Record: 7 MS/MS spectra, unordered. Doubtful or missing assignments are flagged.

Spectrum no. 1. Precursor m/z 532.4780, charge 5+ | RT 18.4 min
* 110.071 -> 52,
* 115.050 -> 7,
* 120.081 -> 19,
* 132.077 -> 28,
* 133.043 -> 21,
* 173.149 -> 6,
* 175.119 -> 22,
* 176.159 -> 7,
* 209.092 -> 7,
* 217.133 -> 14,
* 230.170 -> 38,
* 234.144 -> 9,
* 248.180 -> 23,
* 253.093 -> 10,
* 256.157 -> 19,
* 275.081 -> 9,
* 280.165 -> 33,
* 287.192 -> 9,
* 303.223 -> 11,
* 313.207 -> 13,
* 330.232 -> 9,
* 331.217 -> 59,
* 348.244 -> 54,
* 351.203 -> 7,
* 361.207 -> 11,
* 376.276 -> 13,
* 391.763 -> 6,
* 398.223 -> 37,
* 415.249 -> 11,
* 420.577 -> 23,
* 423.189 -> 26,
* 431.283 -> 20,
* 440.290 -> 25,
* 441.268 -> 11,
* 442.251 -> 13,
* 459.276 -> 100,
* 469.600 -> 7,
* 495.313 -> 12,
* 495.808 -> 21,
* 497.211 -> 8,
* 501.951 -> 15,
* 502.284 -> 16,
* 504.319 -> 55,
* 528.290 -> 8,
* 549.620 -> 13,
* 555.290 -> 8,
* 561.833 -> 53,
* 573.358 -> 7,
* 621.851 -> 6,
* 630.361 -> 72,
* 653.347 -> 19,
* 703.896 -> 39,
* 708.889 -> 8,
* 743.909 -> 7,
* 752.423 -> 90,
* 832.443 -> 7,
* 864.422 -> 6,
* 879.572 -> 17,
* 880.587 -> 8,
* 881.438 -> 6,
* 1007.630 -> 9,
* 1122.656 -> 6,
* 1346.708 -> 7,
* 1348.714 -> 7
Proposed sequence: [+229.1629]-TQPN[-17.0265]LDNC[+57.0215]PFHDQPHLK[+229.1629]R
Estimated probability: 0.70
Alternative assignments: n/a
Measured neutral mass: 2657.354 Da
Peaks accounted for:
b2 459.276
y10++ 752.423
y8++ 630.361
b1 331.217
y6++ 504.319
y7++ 561.833
H immonium 110.071
y9++ 703.896
intact tag 230.170
internal PN[-17.0265]LD 423.189
y5++ 440.290
y8+++ 420.577
y1 175.119
C(cam) immonium 133.043
y6-NH3++ 495.808
a2 431.283
b4 653.347
F immonium 120.081
y5 879.572
y10+++ iso1 502.284
y10+++ 501.951
b2-NH3 442.251
a1 303.223
b2-H2O 441.268
internal HD 253.093
internal NC[+57.0215] 275.081
y6 1007.630
internal PFHD 497.211
y11+++ 555.290
y10-NH3++ 743.909
y11++ 832.443
y9+++ 469.600
y8-NH3++ 621.851
y4++ 391.763
b6-NH3 864.422
y7 1122.656

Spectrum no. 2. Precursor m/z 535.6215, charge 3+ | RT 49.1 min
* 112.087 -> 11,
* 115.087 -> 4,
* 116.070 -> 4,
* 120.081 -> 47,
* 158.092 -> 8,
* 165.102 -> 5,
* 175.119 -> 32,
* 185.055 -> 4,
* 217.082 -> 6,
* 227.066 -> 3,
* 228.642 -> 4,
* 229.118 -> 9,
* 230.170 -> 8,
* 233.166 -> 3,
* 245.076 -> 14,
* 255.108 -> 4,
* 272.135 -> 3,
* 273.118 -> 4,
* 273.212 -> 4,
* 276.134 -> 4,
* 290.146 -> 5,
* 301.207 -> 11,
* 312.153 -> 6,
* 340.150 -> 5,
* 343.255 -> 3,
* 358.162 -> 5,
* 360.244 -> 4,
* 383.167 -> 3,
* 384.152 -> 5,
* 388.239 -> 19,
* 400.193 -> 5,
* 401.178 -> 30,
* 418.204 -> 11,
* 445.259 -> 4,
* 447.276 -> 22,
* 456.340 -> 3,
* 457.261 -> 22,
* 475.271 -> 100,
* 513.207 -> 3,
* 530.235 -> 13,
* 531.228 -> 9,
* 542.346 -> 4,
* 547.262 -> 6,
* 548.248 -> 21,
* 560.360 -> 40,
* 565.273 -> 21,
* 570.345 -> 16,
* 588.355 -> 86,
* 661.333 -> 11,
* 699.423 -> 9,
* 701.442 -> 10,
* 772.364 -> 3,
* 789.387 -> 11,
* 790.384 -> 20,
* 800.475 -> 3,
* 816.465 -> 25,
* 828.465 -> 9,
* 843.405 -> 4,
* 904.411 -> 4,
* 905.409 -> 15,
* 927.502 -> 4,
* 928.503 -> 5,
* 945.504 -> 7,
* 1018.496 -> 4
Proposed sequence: [+229.1629]-ASSIIDE[-18.0106]LFQDR
Estimated probability: 0.85
Alternative assignments: n/a
Molecular formula: C68[13C]4H114N17[15N]O23
Error: +1.1 ppm
Backbone bonds with an ion: 11 of 11
Measured neutral mass: 1603.843 Da
Peaks accounted for:
b3 475.271
b4 588.355
F immonium 120.081
a4 560.360
y1 175.119
y3-NH3 401.178
b6 816.465
a3 447.276
b3-H2O 457.261
y4 565.273
y4-NH3 548.248
b2 388.239
b4-H2O 570.345
y5-NH3 661.333
y6 789.387
y3 418.204
R-NH3 immonium 112.087
b1 301.207
b5 701.442
internal ID 229.118
y1-NH3 158.092
intact tag 230.170
y4-H2O 547.262
internal IDE[-18.0106] 340.150
y2 290.146
y3-H2O 400.193
internal FQ 276.134
a1 273.212
y7 904.411
y2-NH3 273.118
b7 927.502
a2 360.244
internal DE[-18.0106] 227.066
y6-NH3 772.364
y2-H2O 272.135

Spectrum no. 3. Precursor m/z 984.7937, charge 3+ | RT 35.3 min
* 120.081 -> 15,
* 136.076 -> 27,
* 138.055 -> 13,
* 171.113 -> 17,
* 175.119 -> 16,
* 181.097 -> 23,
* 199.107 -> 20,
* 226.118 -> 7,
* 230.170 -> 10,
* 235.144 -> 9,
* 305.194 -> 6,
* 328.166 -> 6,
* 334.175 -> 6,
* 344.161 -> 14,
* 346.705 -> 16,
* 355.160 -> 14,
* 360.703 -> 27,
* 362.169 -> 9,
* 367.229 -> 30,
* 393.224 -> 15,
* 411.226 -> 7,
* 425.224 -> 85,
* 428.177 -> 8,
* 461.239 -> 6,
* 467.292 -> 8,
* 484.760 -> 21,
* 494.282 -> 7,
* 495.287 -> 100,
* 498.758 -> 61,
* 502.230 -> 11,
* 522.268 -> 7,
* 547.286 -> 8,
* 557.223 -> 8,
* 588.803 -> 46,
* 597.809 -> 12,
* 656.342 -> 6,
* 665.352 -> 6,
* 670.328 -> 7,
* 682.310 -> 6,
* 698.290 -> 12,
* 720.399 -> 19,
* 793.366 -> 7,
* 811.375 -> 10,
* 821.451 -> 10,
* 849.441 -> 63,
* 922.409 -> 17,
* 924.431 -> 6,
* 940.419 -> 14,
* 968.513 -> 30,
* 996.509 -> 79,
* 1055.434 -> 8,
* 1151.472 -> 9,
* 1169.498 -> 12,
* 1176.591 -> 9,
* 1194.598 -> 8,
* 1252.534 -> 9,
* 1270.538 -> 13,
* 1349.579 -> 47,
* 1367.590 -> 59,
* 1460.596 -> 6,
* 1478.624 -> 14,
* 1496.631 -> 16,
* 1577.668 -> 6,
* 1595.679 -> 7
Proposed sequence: no confident match
Measured neutral mass: 2951.359 Da

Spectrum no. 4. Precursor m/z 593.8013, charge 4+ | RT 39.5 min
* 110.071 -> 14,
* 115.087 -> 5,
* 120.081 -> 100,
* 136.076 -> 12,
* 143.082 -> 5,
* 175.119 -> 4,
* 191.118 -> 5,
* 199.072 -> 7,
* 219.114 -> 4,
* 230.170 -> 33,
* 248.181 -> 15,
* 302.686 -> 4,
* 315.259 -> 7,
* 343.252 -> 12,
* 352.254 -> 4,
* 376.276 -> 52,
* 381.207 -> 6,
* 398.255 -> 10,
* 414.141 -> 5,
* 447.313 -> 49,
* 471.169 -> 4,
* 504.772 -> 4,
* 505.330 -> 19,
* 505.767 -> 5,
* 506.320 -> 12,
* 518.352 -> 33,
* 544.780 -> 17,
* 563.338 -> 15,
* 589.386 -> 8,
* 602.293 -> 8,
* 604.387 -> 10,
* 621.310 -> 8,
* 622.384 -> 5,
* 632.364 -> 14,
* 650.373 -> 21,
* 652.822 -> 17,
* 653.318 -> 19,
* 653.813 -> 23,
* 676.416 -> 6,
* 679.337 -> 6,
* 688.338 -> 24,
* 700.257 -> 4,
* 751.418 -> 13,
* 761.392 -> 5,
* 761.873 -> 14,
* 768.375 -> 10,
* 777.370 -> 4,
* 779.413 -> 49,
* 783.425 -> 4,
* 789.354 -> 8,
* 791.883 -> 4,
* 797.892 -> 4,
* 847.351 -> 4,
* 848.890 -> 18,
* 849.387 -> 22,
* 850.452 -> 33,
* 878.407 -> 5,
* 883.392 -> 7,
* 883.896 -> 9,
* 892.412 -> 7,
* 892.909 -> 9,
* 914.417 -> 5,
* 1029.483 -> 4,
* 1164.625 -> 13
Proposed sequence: [+229.1629]-LYGSEAFATDFQDSAAAK[+229.1629] and a sodium ion in place of a proton (+21.982 Da), position not fixed by the fragments
Estimated probability: 0.90
Alternative assignments: n/a
Measured neutral mass: 2371.176 Da
Peaks accounted for:
F immonium 120.081
y1 376.276
y2 447.313
b5 779.413
intact tag 230.170
y3 518.352
b6 850.452
y11++ 688.338
b4 650.373
y10++ iso1 653.318
y10++ 652.822
b3 563.338
y12++ 761.873
b4-H2O 632.364
a5 751.418
b2 506.320
b1 343.252
Y immonium 136.076
y4 589.386
y9++ 602.293
a1 315.259
y5 676.416
y11-H2O++ 679.337
internal AA-CO 115.087
internal AF-CO 191.118
internal AA 143.082
b5-H2O 761.392
internal AF 219.114

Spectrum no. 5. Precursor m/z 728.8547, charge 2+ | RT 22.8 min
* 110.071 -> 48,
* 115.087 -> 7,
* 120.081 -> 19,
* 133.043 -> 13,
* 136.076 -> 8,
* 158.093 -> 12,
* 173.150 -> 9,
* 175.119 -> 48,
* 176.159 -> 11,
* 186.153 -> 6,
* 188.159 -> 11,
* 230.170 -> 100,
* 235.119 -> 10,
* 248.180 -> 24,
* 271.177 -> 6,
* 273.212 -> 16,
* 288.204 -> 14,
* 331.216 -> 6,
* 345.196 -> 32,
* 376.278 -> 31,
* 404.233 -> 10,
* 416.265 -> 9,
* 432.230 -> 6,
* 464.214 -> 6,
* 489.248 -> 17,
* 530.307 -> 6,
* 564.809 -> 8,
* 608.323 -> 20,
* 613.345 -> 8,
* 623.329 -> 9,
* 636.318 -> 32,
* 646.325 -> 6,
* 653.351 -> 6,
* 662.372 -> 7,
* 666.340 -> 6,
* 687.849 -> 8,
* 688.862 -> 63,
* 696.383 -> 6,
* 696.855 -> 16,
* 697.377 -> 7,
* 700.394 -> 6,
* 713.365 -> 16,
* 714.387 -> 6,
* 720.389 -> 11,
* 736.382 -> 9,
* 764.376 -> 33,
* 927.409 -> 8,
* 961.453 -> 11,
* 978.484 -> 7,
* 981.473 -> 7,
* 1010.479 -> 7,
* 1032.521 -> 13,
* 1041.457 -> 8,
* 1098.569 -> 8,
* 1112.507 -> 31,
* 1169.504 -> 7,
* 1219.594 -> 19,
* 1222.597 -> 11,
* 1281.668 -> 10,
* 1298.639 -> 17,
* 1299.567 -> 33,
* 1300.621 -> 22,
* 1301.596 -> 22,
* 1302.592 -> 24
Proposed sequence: [+229.1629]-DSGFQM[+31.9898]NQLR
Estimated probability: 0.90
Alternative assignments: n/a
Molecular formula: C57[13C]4H98N17[15N]O21S
Error: -2.1 ppm
Backbone bonds with an ion: 9 of 9
Measured neutral mass: 1455.695 Da
Peaks accounted for:
intact tag 230.170
y1 175.119
b5 764.376
b4 636.318
b1 345.196
y9 1112.507
a4 608.323
F immonium 120.081
b3 489.248
y2 288.204
y1-NH3 158.093
a2 404.233
a5 736.382
y3 416.265
b6 927.409
b7 1041.457
b8 1169.504
b2 432.230
y2-NH3 271.177
y4 530.307

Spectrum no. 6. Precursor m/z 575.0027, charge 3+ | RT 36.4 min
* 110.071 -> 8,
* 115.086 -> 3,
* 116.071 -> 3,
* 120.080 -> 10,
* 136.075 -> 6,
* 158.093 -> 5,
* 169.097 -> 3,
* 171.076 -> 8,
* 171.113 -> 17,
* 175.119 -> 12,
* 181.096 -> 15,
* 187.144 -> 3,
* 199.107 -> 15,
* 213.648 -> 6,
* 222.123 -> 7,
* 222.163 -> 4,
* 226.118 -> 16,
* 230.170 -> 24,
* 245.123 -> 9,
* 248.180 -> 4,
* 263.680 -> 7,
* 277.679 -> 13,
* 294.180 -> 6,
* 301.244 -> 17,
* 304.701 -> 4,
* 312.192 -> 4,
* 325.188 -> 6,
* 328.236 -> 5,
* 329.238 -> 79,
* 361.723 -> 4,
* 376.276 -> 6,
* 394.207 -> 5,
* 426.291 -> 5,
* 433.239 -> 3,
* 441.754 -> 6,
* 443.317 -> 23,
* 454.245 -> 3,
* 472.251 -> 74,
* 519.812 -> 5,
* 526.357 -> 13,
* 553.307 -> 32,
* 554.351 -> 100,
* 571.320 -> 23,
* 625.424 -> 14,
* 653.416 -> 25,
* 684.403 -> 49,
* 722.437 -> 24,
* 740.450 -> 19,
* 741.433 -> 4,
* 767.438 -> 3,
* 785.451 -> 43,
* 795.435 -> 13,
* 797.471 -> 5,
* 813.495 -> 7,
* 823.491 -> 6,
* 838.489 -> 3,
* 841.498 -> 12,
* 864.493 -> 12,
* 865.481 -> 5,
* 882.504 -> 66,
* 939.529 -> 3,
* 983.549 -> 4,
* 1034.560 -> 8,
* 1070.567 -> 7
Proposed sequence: [+229.1629]-VPQVSTPTLVE[-18.0106]VSR
Estimated probability: 0.80
Alternative assignments: [+229.1629]-VPQVSTPTLVEVS[-18.0106]R (confidence 0.05)
Measured neutral mass: 1721.986 Da
Peaks accounted for, taking the likeliest candidate:
b3 554.351
b1 329.238
y4 472.251
y8 882.504
y6 684.403
y7 785.451
y5-H2O 553.307
b4 653.416
b5-H2O 722.437
intact tag 230.170
y5 571.320
b5 740.450
internal TP-CO 171.113
a1 301.244
internal PQ 226.118
internal TP-H2O 181.096
internal TP 199.107
a4 625.424
a3 526.357
b6 841.498
y8-H2O 864.493
y1 175.119
y2-NH3 245.123
internal PTL-H2O 294.180
b6-H2O 823.491
y8++ 441.754
internal PQV 325.188
b2 426.291
y1-NH3 158.093
y8-NH3 865.481
y9 983.549
internal PTL 312.192
y7-H2O 767.438
y8-NH3++ 433.239
y4-H2O 454.245

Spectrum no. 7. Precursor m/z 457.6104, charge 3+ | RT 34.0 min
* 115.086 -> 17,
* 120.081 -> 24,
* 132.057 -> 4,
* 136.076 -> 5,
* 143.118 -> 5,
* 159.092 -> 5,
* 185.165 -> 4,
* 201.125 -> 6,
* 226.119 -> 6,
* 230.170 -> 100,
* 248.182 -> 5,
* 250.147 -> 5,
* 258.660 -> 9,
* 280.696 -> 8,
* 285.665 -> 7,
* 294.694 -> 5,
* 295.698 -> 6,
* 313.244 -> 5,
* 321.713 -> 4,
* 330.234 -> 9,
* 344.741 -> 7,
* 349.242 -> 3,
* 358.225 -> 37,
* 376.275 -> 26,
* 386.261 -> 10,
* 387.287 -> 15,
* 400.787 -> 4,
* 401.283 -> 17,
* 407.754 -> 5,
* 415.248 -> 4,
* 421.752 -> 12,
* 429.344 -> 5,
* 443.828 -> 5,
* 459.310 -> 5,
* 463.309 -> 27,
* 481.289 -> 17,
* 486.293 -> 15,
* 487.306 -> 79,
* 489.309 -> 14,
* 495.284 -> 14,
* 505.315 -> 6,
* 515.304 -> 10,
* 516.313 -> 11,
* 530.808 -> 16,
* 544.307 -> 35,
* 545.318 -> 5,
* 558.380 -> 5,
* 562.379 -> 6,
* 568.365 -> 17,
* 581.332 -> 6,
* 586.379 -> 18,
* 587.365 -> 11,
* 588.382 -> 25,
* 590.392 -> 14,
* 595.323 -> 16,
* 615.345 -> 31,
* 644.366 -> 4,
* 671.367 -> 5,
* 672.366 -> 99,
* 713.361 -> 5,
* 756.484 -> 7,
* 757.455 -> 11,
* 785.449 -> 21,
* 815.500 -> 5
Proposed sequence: [+229.1629]-QWAGLVE[-18.0106]K[+229.1629]
Estimated probability: 0.90
Alternative assignments: n/a
Molecular formula: C59[13C]8H105N13[15N]2O15
Error: -2.2 ppm
Backbone bonds with an ion: 7 of 7
Measured neutral mass: 1369.809 Da
Peaks accounted for:
intact tag 230.170
b4 672.366
y2 487.306
b1 358.225
b2 544.307
b3 615.345
y1 376.275
b5 785.449
y3 586.379
y3-H2O 568.365
a5 757.455
a2 516.313
a1 330.234
y5 756.484
W immonium 159.092

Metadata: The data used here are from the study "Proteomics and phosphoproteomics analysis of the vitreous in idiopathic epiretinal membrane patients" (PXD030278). The sample derives from Homo sapiens. Protein digestion was performed with trypsin. Fragmentation by HCD; spectra measured on Orbitrap Exploris 480.